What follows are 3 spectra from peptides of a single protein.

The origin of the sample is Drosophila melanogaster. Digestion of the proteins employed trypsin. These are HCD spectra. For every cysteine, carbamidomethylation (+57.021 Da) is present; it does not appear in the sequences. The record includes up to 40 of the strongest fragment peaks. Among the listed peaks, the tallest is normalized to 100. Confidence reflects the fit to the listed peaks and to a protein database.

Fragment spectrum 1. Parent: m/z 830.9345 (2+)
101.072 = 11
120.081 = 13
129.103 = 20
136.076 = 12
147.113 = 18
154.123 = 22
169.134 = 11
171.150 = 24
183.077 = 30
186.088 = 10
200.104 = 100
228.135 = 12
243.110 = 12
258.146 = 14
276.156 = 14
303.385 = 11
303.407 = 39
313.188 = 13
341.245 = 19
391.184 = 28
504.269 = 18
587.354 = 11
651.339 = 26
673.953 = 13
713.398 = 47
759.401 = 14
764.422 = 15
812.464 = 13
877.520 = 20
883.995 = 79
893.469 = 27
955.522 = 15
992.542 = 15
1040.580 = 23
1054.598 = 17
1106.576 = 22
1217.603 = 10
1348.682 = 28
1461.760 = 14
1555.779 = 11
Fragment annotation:
147.113  y1 +K
276.156  y2 +E
391.184  y3 +D
504.269  y4 +I
651.339  y5 +F
764.422  y6 +L
893.469  y7 +E
992.542  y8 +V
1106.576  y9 +N
1348.682  y11 +NQ
1461.760  y12 +I
200.104  b2 +AQ
313.188  b3 +I
129.103  y1-H2O
258.146  y2-H2O
1217.603  y10-NH3
183.077  b2-NH3
228.135  int(IN)
243.110  int(NQ)
101.072  immonium Q
120.081  immonium F
Top candidate: AQINQNVELFIDEK
Reliability: 99%

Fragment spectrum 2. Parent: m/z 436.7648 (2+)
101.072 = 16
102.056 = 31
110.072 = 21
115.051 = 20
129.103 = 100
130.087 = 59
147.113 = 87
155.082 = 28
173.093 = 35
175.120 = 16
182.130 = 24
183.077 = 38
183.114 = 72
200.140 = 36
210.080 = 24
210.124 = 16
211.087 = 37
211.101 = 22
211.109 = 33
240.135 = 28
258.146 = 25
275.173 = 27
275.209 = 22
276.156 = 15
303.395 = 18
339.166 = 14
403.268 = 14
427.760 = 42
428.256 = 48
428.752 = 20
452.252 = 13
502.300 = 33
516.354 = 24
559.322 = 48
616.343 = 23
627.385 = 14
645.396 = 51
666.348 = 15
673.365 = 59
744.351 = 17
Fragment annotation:
147.113  y1 +K
275.209  y2 +K
403.268  y3 +Q
516.354  y4 +L
645.396  y5 +E
129.103  y1-H2O
130.087  y1-NH3
627.385  y5-H2O
210.124  b2-H2O
211.109  b2-NH3
339.166  b3-H2O
452.252  b4-H2O
101.072  a1
200.140  a2
427.760  parent-H2O^2
428.256  parent-NH3^2
102.056  immonium E
Top candidate: QVELQKK
Reliability: 99%

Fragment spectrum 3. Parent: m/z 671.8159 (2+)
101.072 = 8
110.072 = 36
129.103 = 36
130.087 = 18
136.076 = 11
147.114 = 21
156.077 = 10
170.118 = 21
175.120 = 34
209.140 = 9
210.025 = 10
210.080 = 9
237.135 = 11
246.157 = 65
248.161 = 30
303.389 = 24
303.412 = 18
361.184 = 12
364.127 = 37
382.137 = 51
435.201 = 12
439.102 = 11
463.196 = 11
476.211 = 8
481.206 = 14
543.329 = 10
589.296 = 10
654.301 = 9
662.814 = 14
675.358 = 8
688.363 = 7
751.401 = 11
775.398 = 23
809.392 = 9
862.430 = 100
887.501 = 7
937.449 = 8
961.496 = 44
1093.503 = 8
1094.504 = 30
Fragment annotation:
175.120  y1 +R
246.157  y2 +A
361.184  y3 +D
476.211  y4 +D
589.296  y5 +L
688.363  y6 +V
775.398  y7 +S
862.430  y8 +S
961.496  y9 +V
382.137  b3 +EDH
481.206  b4 +V
364.127  b3-H2O
463.196  b4-H2O
662.814  parent-H2O^2
209.140  int(HV-CO)
237.135  int(HV)
110.072  immonium H
Top candidate: EDHVSSVLDDAR
Reliability: 99%

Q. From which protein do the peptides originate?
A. V-type proton ATPase subunit E (Vha26, P54611).

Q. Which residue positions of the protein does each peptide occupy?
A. QVELQKK (63-69), EDHVSSVLDDAR (88-99), AQINQNVELFIDEK (157-170).

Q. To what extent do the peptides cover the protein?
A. 33 of 226 residues covered (15%).